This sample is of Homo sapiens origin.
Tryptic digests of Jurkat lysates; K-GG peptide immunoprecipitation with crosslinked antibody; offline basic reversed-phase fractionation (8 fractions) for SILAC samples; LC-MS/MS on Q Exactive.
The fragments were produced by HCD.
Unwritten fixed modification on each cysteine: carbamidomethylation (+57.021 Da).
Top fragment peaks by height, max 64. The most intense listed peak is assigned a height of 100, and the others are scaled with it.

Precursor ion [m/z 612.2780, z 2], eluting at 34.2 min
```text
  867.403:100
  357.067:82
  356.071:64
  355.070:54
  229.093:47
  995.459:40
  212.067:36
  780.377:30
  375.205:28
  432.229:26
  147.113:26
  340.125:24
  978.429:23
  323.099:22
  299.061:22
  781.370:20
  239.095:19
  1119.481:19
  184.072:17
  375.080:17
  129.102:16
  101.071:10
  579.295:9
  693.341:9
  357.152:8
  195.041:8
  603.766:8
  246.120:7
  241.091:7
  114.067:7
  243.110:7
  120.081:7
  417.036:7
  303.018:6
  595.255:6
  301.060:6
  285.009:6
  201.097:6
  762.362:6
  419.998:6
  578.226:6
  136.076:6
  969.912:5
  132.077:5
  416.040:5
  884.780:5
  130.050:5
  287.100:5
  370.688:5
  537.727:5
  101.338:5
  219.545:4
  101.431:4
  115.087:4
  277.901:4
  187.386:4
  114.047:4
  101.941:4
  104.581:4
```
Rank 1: NNQSSNFGPMK
Chance of being right: 99%
Lower-ranked matches: n/a
Mods: none
Error: +1.1 ppm
Order not shown by the fragments: P9-M10
Peak labels: 147.113 y1; 375.205 y3; 432.229 y4; 579.295 y5; 693.341 y6; 780.377 y7; 867.403 y8; 995.459 y9; 229.093 b2; 357.152 b3; 129.102 y1-H2O; 762.362 y7-H2O; 978.429 y9-NH3; 212.067 b2-NH3; 340.125 b3-NH3; 201.097 a2; 603.766 p-NH3²⁺; 243.110 int NQ; 101.071 imm Q; 120.081 imm F